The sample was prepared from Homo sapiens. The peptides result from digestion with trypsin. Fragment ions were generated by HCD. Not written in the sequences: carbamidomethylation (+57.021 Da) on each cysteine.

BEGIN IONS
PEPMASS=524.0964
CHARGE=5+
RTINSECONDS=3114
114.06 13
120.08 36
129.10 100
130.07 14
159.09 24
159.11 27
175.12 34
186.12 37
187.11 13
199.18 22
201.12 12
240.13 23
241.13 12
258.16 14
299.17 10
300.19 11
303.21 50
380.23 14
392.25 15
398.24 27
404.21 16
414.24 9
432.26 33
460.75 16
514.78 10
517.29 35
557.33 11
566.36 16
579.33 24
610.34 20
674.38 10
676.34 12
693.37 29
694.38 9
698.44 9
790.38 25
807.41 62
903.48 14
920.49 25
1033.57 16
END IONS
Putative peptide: (+42.01)-AGKVKWVTDIEKSVLINNFEKR 99%
Molecular formula: C119H194N32O34; Precursor mass error: +0.8 ppm; Share of listed intensity explained: 69%; Observed mass: 2615.446 Da; Residues the ladder does not order: G2-K3, K5-K12, S13-V14
Peak annotations: 114.06 = b1, 120.08 = Imm-F, 159.09 = Imm-W, 159.11 = int SV-28, 175.12 = y1, 186.12 = int GK, 187.11 = int SV, 201.12 = int VT, 299.17 = b3, 300.19 = int SVL, 303.21 = y2, 380.23 = b4-18, 398.24 = b4, 404.21 = y6(2+), 414.24 = y3-18, 432.26 = y3, 460.75 = y7(2+), 517.29 = y8(2+), 579.33 = y4, 610.34 = y10(2+), 676.34 = y5-17, 693.37 = y5, 790.38 = y6-17, 807.41 = y6, 920.49 = y7, 1033.57 = y8